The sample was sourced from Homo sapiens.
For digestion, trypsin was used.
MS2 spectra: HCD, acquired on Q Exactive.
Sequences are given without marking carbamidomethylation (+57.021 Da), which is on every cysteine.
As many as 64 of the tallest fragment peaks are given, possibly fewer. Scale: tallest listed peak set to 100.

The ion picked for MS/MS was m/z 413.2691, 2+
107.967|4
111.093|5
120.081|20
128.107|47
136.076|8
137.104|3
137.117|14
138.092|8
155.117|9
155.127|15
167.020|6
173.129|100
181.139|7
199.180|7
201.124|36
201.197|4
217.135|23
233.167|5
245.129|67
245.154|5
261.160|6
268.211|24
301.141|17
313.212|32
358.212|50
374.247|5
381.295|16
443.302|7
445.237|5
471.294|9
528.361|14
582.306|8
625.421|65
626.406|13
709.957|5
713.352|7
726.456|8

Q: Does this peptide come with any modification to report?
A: Yes, specifically a heavy SILAC label on K7.

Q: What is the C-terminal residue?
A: It is lysine (K).

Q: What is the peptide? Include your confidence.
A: VTPFILK[Label:13C(6)15N(2)]
Posterior probability: 99%

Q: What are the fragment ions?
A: 155.127 (y1) | 268.211 (y2) | 381.295 (y3) | 528.361 (y4) | 625.421 (y5) | 313.212 (y5++) | 726.456 (y6) | 201.124 (b2) | 445.237 (b4) | 137.117 (y1-H2O) | 173.129 (a2) | 217.135 (PF-CO internal) | 233.167 (FI-CO internal) | 245.129 (PF internal) | 261.160 (FI internal) | 358.212 (PFI internal) | 374.247 (FIL internal) | 471.294 (PFIL internal) | 120.081 (immonium F)

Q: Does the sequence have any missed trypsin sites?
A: None.